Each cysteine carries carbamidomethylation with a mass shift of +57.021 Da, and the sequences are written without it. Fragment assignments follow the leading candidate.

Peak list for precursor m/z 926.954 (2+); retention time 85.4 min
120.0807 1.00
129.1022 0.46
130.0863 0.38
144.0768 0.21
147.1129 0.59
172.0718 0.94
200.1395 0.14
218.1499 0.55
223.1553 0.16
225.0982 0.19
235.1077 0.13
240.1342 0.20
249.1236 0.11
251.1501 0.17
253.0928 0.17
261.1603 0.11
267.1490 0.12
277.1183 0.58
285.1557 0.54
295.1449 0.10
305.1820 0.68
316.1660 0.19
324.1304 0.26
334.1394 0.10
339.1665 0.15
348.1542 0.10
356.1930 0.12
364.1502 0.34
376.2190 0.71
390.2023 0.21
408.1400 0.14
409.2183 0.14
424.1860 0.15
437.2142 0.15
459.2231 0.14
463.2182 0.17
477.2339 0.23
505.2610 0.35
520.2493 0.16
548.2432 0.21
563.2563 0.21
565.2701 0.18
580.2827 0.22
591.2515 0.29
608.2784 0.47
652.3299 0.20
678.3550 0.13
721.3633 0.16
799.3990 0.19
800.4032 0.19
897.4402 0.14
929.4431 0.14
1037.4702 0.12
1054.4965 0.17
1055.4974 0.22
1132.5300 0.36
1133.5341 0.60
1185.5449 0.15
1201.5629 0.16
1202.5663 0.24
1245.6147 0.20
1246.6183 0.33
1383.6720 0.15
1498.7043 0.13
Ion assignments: 147.1129 [y1 +K], 218.1499 [y2 +A], 305.1820 [y3 +S], 376.2190 [y4 +A], 505.2610 [y5 +E], 652.3299 [y6 +F], 799.3990 [y7 +F], 1132.5300 [y10 +GFE], 1245.6147 [y11 +L], 172.0718 [b1 +[Carbamyl]-Q], 285.1557 [b2 +L], 356.1930 [b3 +A], 608.2784 [b5 +DH], 721.3633 [b6 +L], 1054.4965 [b9 +GFE], 1201.5629 [b10 +F], 129.1022 [y1-18], 130.0863 [y1-17], 200.1395 [y2-18], 339.1665 [b3-17], 591.2515 [b5-17], 1037.4702 [b9-17], 144.0768 [a1], 580.2827 [a5], 223.1553 [internal HL-28], 225.0982 [internal DH-28], 249.1236 [internal FE-28], 251.1501 [internal HL], 253.0928 [internal DH], 267.1490 [internal FF-28], 277.1183 [internal FE], 295.1449 [internal FF], 324.1304 [internal ADH], 334.1394 [internal GFE], 348.1542 [internal FEA], 424.1860 [internal FEF], 437.2142 [internal LADH], 120.0807 [F immonium], 800.4032 [y7 iso1]
Top candidate: [Carbamyl]-QLADHLGFEFFEASAK
Match probability: 0.99
Mods: carbamylation on the N-terminus; Calculated mass: 1851.8792 Da; Explained intensity: 70%; From protein: Ras-related protein Rab-3A (RAB3A, P20336); Residues: 152-167; Taxon: Homo sapiens; Neutral mass: 1851.893 Da; Order taken from the database: D4-H5, G7-E9

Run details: Sample from Homo sapiens. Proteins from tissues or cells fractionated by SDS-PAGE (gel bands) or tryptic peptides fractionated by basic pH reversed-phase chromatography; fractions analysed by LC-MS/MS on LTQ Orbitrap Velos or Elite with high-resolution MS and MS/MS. The sample: clinical group: histologically normal; time: fetal; material: brain; extract: basic reversed-phase peptide fractionation; method: basic reversed-phase fractionation, LTQ Orbitrap Elite; fraction: 17. Proteins were proteolysed with trypsin. Fragment ions were generated by HCD.